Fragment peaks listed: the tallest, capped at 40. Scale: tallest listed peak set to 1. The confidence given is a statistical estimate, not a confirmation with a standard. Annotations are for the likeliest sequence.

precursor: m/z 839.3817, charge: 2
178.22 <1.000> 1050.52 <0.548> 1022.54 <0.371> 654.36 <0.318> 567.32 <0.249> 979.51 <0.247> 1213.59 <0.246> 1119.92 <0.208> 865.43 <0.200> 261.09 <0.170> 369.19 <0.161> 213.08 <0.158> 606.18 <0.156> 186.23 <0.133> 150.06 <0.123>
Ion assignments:
mz,ion
150.06,y1
369.19,b3
567.32,b5
654.36,b6
979.51,b10
1050.52,b11
1213.59,b12
261.09,y2-H2O
1022.54,a11
ID: RPDVVSPGGNAYGEEM
Match probability: 0.90
Mods: none | Calculated monoisotopic mass: 1676.7464 Da | Precursor error: +1.4 ppm | Bonds covered: 7 of 15 | Neutral mass: 1676.749 Da | Termini: one end was not made by the enzyme | Residues the ladder does not order: R1-D3, P7-N10, G13-E15

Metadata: This sample is of Pyropia haitanensis origin. Conditions of this sample: material: thalli; treatment: desiccation to 5% relative water content. Enzyme: trypsin. MS2 spectra: HCD, acquired on Orbitrap Fusion Lumos.